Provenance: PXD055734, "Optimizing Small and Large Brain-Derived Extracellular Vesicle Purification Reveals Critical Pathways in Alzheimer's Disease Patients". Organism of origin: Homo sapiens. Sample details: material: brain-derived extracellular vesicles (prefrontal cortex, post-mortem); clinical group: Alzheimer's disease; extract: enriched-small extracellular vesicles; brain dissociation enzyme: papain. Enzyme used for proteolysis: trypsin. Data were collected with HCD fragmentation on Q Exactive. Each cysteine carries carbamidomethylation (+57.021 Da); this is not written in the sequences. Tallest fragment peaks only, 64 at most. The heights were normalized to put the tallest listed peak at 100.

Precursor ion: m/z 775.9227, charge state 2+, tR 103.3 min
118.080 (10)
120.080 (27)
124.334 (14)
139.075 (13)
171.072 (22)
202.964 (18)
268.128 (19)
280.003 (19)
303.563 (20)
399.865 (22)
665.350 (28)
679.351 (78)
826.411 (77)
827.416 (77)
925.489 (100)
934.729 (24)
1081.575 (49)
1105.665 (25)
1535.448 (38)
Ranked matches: {"LDLQGVVFPYFPR": "90%"}
Modified residues: none
Formula: C76H111N17O18
Calculated monoisotopic mass: 1549.8293 Da
Precursor mass error: +1.0 ppm
Intensity explained: 60%
Cleavages seen: 4 of 12
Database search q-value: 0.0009
Stretches of unproven order: L1-Q4, G5-V6, P9-R13
Interpreted peaks: [(120.080, "Imm-F"), (679.351, "y5"), (826.411, "y6"), (827.416, "y6 13C"), (925.489, "y7"), (1081.575, "y9")]